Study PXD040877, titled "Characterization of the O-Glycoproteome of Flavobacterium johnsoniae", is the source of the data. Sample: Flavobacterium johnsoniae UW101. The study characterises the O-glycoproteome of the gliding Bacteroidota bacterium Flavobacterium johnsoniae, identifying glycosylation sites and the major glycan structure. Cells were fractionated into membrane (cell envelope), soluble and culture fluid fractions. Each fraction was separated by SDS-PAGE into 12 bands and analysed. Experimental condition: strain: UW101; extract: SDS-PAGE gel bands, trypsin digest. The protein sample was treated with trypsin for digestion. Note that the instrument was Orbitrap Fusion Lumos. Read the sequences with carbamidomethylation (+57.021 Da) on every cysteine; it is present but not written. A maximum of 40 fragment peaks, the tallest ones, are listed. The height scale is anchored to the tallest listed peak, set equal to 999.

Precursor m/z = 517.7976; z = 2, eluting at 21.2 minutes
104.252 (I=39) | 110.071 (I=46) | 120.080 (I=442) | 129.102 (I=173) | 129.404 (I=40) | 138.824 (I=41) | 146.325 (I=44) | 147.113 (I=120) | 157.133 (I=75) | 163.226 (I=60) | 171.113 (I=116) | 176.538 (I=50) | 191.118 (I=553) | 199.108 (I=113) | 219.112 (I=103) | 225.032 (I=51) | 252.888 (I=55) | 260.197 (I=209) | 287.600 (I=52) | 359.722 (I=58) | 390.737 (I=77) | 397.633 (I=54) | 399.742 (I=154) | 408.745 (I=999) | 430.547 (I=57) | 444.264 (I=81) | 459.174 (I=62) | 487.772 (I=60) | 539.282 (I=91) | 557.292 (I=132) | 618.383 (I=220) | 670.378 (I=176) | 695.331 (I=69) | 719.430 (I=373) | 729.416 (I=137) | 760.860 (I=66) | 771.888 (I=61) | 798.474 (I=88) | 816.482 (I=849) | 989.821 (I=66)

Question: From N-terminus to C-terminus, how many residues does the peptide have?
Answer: The peptide has 9 residues.

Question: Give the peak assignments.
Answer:
  147.113 y1 +K
  260.197 y2 +L
  618.383 y5 +TKE
  719.430 y6 +T
  816.482 y7 +P
  408.745 y7^2
  444.264 y8^2 +A
  219.112 b2 +FA
  129.102 y1-18
  798.474 y7-18
  399.742 y7-18^2
  191.118 a2
  171.113 internal-PT-28
  199.108 internal-PT
  557.292 internal-PTTKE
  670.378 internal-PTTKEL
  120.080 immonium F

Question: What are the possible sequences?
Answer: FAPTTKELK 0.99

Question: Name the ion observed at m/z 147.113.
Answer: m/z 147.113 represents y1, namely the last residue (K), charge 1+.

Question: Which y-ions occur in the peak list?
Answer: y1, y2, y5, y6, y7 and y8.